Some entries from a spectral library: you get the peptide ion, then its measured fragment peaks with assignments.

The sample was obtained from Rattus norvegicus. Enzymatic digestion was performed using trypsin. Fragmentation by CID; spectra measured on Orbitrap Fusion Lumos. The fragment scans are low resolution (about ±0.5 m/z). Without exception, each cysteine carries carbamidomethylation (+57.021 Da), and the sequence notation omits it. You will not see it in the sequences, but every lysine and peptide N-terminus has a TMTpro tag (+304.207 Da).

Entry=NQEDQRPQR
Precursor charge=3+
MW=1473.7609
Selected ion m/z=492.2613
m/z (Th)	Height [%]	Annotation
175.14	3	y1
268.10	2
284.93	2
325.29	3
333.96	23
334.77	3
342.80	100	y5++
400.25	16	y3
419.15	3	b1
420.20	9
474.33	2
483.30	7
486.54	3
510.24	3
538.36	4
547.29	3	b2
564.28	11
636.58	2
650.85	12	b8++
651.93	2
657.62	14
658.54	9
659.58	14
660.50	13
673.01	2
676.38	5	b3
684.40	4	y5
752.39	2
790.53	3
791.38	51	b4
792.43	11	b4 M+1
809.40	2
822.35	7
823.37	7
824.38	4
825.37	4
826.38	5
827.41	8
828.38	5
829.38	3
Confidence in the match: secure